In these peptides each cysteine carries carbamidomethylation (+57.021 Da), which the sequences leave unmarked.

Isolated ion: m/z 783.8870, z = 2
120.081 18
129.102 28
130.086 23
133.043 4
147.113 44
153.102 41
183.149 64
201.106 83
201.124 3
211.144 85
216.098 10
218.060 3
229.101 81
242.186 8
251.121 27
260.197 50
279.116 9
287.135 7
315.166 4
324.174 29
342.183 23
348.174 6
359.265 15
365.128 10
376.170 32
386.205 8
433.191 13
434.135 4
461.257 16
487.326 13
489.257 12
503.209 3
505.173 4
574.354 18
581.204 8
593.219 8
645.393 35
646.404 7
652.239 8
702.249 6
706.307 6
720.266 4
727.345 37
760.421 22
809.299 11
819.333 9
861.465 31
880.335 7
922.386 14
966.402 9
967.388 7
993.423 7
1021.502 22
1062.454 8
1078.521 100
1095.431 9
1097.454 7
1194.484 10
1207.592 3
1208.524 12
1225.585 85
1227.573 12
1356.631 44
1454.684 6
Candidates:
  LPMFGCTDASQVLK, 99%
Mods: only the fixed ones | Formula: C68H111N17O21S2 | Calculated mass: 1565.7582 Da | Precursor mass error: +0.8 ppm | Matched intensity: 87% | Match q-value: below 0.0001 | Stretches of unproven order: none
Fragment ions:
120.081,immonium F
129.102,y(1)-H2O
130.086,y(1)-NH3
133.043,immonium C(cam)
147.113,y(1)
183.149,a(2)
201.106,internal PM-CO
211.144,b(2)
216.098,internal SQ
218.060,internal GC
229.101,internal PM
242.186,y(2)-H2O
251.121,internal MF-CO
260.197,y(2)
279.116,internal MF
287.135,internal ASQ
315.166,internal SQV
324.174,b(3)-H2O
342.183,b(3)
359.265,y(3)
365.128,internal FGC
376.170,internal PMF
386.205,internal ASQV
433.191,internal PMFG
434.135,internal GCTD
461.257,a(4)
487.326,y(4)
489.257,b(4)
574.354,y(5)
593.219,internal PMFGC
645.393,y(6)
706.307,b(6)
727.345,y(13)(2+)
760.421,y(7)
861.465,y(8)
922.386,b(8)
993.423,b(9)
1021.502,y(9)
1062.454,b(10)-H2O
1078.521,y(10)
1207.592,y(11)-H2O
1208.524,b(11)
1225.585,y(11)
1356.631,y(12)

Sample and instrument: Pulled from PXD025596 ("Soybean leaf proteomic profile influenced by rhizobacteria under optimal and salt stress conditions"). The sample is from Glycine max. Sample conditions: material: leaf; setting: growth chamber, vermiculite; time: 28 days after planting. Proteins were proteolysed with trypsin. Instrument = Q Exactive HF.